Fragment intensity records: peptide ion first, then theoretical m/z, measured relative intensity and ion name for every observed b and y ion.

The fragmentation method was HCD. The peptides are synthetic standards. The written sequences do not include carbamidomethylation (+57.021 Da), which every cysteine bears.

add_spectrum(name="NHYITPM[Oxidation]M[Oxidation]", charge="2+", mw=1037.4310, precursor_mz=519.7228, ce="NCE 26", ms2=[(166.053, 46, "y1"), (252.109, 23, "b2"), (313.089, 12, "y2"), (363.682, 4, "b6++"), (410.141, 100, "y3"), (415.172, 23, "b3"), (437.200, 5, "b7++"), (511.189, 19, "y4"), (528.257, 27, "b4"), (629.304, 54, "b5"), (726.357, 3, "b6"), (787.336, 1, "y6"), (873.392, 26, "b7")])

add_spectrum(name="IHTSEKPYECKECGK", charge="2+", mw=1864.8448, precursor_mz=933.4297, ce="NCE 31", ms2=[(204.134, 12, "y2"), (251.150, 78, "b2"), (352.198, 36, "b3"), (364.165, 22, "y3"), (493.208, 17, "y4"), (568.273, 19, "b5"), (696.367, 21, "b6"), (781.333, 12, "y6"), (808.358, 36, "y13++"), (876.888, 42, "y14++"), (910.376, 7, "y7"), (1170.492, 100, "y9"), (1298.587, 32, "y10"), (1373.652, 8, "b11"), (1427.629, 8, "y11"), (1514.661, 21, "y12"), (1615.709, 36, "y13")])

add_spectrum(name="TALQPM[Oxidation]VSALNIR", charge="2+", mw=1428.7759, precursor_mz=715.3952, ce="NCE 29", ms2=[(173.092, 24, "b2"), (175.119, 3, "y1"), (286.176, 20, "b3"), (288.203, 1, "y2"), (402.246, 3, "y3"), (414.235, 11, "b4"), (460.255, 1, "y8++"), (508.781, 51, "y9++"), (515.330, 3, "y4"), (572.811, 1, "y10++"), (586.367, 5, "y5"), (673.399, 14, "y6"), (772.468, 9, "y7"), (919.503, 4, "y8"), (1016.556, 100, "y9"), (1144.614, 5, "y10")])

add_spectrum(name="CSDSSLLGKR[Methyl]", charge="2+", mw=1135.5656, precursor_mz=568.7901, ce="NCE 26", ms2=[(189.135, 35, "y1"), (248.070, 40, "b2"), (317.230, 6, "y2"), (363.097, 32, "b3"), (374.251, 45, "y3"), (387.745, 12, "y7++"), (445.259, 12, "y8++"), (450.129, 13, "b4"), (487.335, 47, "y4"), (488.775, 25, "y9++"), (600.419, 24, "y5"), (650.245, 8, "b6"), (687.451, 49, "y6"), (774.483, 42, "y7"), (889.510, 100, "y8"), (976.542, 10, "y9")])

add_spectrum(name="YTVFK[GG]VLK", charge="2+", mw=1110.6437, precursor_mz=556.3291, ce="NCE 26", ms2=[(147.113, 17, "y1"), (260.197, 9, "y2"), (265.118, 42, "b2"), (359.265, 7, "y3"), (364.187, 4, "b3"), (374.739, 2, "y5++"), (424.274, 16, "y6++"), (474.797, 7, "y7++"), (511.255, 1, "b4"), (601.403, 20, "y4"), (748.472, 68, "y5"), (753.393, 4, "b5"), (847.540, 100, "y6"), (852.461, 5, "b6"), (948.588, 35, "y7"), (965.545, 12, "b7")])

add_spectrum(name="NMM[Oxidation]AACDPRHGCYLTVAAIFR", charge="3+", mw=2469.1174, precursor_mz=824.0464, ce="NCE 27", ms2=[(175.119, 2, "y1"), (246.091, 4, "b2"), (393.126, 9, "b3"), (464.163, 5, "b4"), (506.309, 2, "y4"), (535.200, 3, "b5"), (577.346, 3, "y5"), (676.414, 3, "y6"), (704.364, 1, "y12++"), (777.462, 5, "y7"), (810.258, 3, "b7"), (830.941, 100, "y14++"), (847.339, 2, "b14++"), (888.454, 4, "y15++"), (890.546, 3, "y8"), (968.469, 15, "y16++"), (1003.988, 20, "y17++"), (1039.507, 28, "y18++"), (1053.609, 2, "y9"), (1113.024, 7, "y19++"), (1270.661, 1, "y11")])

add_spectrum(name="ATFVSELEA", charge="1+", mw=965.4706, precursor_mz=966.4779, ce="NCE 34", ms2=[(173.092, 15, "b2"), (219.098, 15, "y2"), (320.160, 100, "b3"), (419.229, 63, "b4"), (506.261, 22, "b5"), (635.304, 33, "b6"), (647.325, 4, "y6"), (748.388, 15, "b7"), (877.430, 4, "b8")])

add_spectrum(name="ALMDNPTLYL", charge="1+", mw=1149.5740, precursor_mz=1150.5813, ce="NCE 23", ms2=[(545.239, 11, "b5"), (606.350, 56, "y5"), (642.292, 4, "b6"), (720.393, 6, "y6"), (743.339, 22, "b7"), (856.423, 100, "b8"), (966.460, 4, "y8"), (1019.487, 80, "b9")])

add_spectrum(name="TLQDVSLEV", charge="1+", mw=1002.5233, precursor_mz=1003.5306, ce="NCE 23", ms2=[(215.139, 4, "b2"), (343.198, 9, "b3"), (447.245, 5, "y4"), (458.225, 44, "b4"), (546.313, 8, "y5"), (557.293, 100, "b5"), (644.325, 56, "b6"), (661.340, 7, "y6"), (757.409, 45, "b7"), (789.399, 22, "y7"), (886.452, 99, "b8")])

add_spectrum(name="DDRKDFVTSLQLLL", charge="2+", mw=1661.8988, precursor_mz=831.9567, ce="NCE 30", ms2=[(245.186, 19, "y2"), (358.270, 3, "y3"), (387.162, 4, "b3"), (486.329, 3, "y4"), (489.238, 3, "b8++"), (515.257, 5, "b4"), (532.754, 9, "b9++"), (589.296, 24, "b10++"), (630.284, 11, "b5"), (653.325, 100, "b11++"), (709.867, 89, "b12++"), (766.409, 22, "b13++"), (774.443, 3, "y13++"), (777.353, 12, "b6"), (876.421, 28, "b7"), (977.469, 12, "b8"), (1064.501, 9, "b9"), (1177.585, 20, "b10"), (1305.643, 24, "b11"), (1418.727, 16, "b12")])